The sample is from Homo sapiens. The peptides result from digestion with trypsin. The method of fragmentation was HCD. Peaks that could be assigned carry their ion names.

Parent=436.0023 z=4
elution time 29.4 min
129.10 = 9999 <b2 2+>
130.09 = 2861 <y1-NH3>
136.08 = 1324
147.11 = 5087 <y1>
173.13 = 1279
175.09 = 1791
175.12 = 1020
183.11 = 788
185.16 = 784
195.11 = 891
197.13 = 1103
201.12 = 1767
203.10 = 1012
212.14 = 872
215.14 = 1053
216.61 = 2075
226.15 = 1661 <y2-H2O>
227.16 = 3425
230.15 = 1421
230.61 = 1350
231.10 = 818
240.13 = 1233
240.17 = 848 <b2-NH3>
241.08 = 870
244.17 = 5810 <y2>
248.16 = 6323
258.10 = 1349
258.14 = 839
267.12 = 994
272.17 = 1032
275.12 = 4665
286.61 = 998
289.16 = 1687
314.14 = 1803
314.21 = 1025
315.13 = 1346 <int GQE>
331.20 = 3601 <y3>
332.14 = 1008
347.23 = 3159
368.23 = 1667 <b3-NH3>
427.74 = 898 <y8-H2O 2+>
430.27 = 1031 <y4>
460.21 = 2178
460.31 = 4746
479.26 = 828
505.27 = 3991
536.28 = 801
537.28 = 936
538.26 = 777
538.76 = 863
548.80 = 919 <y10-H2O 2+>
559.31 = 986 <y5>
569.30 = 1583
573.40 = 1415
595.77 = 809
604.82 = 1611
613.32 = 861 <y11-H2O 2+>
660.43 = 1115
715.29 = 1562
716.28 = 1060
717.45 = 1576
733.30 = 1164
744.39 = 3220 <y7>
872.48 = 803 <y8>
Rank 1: KKQIEELKGQEVSPK, 0.99
Elemental formula: C76H133N21O25 | Monoisotopic mass: 1739.9781 Da | Error: +1.1 ppm | Matched intensity: 35% | Protein's organism: Homo sapiens | Measured neutral mass: 1739.980 Da | Residues the ladder does not order: Q3-L7, G9-Q10